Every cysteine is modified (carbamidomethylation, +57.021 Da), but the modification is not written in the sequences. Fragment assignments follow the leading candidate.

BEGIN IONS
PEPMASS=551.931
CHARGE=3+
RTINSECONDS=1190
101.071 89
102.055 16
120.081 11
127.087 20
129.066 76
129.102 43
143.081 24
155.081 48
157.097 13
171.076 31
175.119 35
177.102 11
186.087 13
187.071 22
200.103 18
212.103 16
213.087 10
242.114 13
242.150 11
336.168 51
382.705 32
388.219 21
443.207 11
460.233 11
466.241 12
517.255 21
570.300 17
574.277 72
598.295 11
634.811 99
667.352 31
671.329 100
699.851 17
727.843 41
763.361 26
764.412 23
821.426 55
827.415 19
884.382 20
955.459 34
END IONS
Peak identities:
y1 +R: 175.12
y4 +PGM: 460.23
y5 +G: 517.26
y6 +G: 574.28
y7 +P: 671.33
y7++: 336.17
y9 +GV: 827.42
y13++: 634.81
y15++ +GE: 727.84
y16++ +A: 763.36
b2 +GA: 129.07
b3 +A: 200.10
b10: 884.38
y4-NH3: 443.21
a2: 101.07
internal-PG-CO: 127.09
internal-GV-CO: 129.10
internal-AA: 143.08
internal-PG: 155.08
internal-GV: 157.10
internal-P[Oxidation]G: 171.08
internal-GE: 187.07
internal-PGG: 212.10
internal-P[Oxidation]GRDGV: 598.30
imm(E): 102.06
Candidates, best first:
1) GAAGEP[Oxidation]GRDGVPGGPGMR (prob. 70%)
Neutral mass: 1652.771 Da

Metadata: The sample under study is from Homo sapiens. Explants labelled with 13C6-lysine 18-24 h; cryo-milled tissue optionally chondroitinase ABC treated, sequential GnHCl then RapiGest extraction, FASP tryptic digestion; label-free LC-MS/MS on Q Exactive. Recorded for this sample: material: Dupuytren's cord explant tissue; clinical group: Dupuytren's disease. Digestion protease: trypsin. These spectra were measured on Q Exactive.